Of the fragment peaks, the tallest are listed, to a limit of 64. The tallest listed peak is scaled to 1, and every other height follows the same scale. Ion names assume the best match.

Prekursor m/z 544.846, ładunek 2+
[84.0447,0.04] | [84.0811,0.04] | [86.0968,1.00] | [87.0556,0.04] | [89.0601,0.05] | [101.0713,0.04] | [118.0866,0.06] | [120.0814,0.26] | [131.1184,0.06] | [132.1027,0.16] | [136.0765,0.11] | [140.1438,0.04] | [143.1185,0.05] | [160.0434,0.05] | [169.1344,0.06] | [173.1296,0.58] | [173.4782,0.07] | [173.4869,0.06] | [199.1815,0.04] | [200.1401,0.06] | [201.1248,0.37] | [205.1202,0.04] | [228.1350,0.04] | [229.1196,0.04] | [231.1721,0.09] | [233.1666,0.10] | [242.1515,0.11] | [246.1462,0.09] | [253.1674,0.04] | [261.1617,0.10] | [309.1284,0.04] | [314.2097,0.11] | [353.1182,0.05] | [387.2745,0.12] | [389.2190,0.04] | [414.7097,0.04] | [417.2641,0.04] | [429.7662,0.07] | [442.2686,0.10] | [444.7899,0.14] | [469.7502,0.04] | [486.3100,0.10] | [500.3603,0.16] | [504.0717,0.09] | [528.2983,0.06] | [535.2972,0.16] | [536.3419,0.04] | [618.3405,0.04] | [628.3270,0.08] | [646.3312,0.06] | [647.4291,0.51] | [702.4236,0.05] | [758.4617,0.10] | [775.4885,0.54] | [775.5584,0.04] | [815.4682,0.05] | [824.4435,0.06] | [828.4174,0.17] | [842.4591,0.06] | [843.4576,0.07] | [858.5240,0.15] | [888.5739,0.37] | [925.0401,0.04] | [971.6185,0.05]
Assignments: 86.10 Imm-L/I, 173.13 a2, 775.49 y6, 647.43 y5, 888.57 y7, 201.12 b2, 120.08 Imm-F, 500.36 y4, 858.52 b7, 444.79 y7^2, 387.27 y3, 314.21 b3, 242.15 internal LQ, 486.31 b8^2, 758.46 y6-NH3, 261.16 internal FL, 233.17 internal FL-CO, 442.27 b4, 231.17 y2, 429.77 b7^2, 118.09 y1, 971.62 b8, 702.42 b6, 417.26 internal FLR, 101.07 Imm-Q, 389.22 internal LQF, 84.04 Imm-Q-NH3
First choice: SLLQFLRLV - secure
Mods: none; Calculated mass: 1087.6754 Da; Intensity explained: 70%; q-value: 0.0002; From protein: 5'-deoxynucleotidase HDDC2 (HDDC2, Q7Z4H3); Organism: Homo sapiens; Precursor neutral mass: 1087.677 Da; Order not fixed by the main ion series: S1-L2

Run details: The sample is from Homo sapiens. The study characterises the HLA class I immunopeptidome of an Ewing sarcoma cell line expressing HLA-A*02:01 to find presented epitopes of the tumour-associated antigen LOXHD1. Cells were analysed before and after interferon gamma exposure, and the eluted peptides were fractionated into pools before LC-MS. Conditions of this sample: run type: fraction series; strain: SK-N-MC expressing HLA-A*02:01; material: cells; health: Ewing sarcoma; treatment: interferon gamma; dose: 100 IU/mL; time: 24 h; extract: HLA class I peptides (bb7.2 immunoprecipitation); fraction: 5. The peptides were not produced by a protease digestion step. How were the spectra acquired? On Orbitrap Fusion, using HCD.